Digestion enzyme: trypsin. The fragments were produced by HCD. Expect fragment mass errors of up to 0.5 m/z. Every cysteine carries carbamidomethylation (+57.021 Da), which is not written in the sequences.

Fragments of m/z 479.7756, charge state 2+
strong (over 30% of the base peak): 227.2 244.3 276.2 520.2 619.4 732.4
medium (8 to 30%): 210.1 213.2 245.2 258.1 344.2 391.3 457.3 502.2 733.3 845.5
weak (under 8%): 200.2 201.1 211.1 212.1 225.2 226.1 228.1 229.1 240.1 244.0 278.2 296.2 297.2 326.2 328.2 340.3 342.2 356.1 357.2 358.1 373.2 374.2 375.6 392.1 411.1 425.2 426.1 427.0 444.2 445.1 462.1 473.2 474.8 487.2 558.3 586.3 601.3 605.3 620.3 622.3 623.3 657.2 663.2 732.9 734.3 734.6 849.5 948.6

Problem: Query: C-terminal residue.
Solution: That is lysine (K).

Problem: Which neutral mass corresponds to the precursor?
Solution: 957.537 Da, found by subtracting 1.00728 from the m/z and multiplying the difference by 2.

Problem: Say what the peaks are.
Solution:
y2 +EK: 276.2
y3 +D: 391.3
y4 +E: 520.2
y5 +V: 619.4
y6 +I: 732.4
y7 +L: 845.5
b2 +IL: 227.2
b3 +I: 340.3
y2-H2O: 258.1
y3-H2O: 373.2
y3-NH3: 374.2
y4-H2O: 502.2
y5-H2O: 601.3
y3 isotope: 392.1
y5 isotope: 620.3

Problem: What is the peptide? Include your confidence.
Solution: ILIVEDEK
Confidence in the match: 99%

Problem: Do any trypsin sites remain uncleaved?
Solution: None were missed.

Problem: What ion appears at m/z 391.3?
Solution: The peak at m/z 391.3 belongs to y3, i.e. the last 3 residues (DEK), charge 1+.

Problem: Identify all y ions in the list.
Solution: y2, y3, y4, y5, y6 and y7.